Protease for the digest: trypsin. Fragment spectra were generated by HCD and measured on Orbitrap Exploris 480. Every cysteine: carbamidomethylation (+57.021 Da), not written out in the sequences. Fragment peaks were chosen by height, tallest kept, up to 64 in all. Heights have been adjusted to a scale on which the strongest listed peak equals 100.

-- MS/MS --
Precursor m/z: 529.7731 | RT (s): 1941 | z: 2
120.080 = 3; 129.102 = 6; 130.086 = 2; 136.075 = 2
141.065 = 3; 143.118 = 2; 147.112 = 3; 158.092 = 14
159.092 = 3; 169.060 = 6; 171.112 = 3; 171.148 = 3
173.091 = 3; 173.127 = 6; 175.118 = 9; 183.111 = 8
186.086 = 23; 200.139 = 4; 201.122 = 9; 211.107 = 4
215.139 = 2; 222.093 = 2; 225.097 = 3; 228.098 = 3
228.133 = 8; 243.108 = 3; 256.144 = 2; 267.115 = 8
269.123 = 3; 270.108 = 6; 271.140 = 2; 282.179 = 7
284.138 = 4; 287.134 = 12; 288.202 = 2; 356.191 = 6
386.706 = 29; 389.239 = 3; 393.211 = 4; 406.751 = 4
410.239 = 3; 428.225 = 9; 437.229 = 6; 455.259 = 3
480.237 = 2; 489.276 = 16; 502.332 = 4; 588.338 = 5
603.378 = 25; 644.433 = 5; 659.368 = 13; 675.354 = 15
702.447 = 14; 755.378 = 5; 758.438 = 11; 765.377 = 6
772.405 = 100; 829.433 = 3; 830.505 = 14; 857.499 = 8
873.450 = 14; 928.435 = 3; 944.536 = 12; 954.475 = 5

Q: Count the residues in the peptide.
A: 9 residues.

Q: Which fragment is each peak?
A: 158.092 = a2+, 159.092 = immonium W, 169.060 = b2-NH3+, 173.091 = AT internal, 173.127 = SL-CO internal, 175.118 = y1+, 183.111 = SL-H2O internal, 186.086 = b2+, 200.139 = LN-CO internal, 201.122 = SL internal, 228.133 = LN internal, 256.144 = PW-CO internal, 269.123 = b3-H2O+, 270.108 = b3-NH3+, 284.138 = PW internal, 287.134 = b3+, 386.706 = y6++, 428.225 = y7-H2O++, 437.229 = y7++, 489.276 = y4+, 675.354 = y5+, 755.378 = y6-NH3+, 772.405 = y6+, 873.450 = y7+

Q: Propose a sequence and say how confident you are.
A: NATPWSLNR
Chance of being right: 0.99

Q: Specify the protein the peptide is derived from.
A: Activator of Hsp90 ATPase AHSA1-like N-terminal domain-containing protein (ahsa-1, Q93168), residues 31 to 39.

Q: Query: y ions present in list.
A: y1, y4, y5, y6 and y7.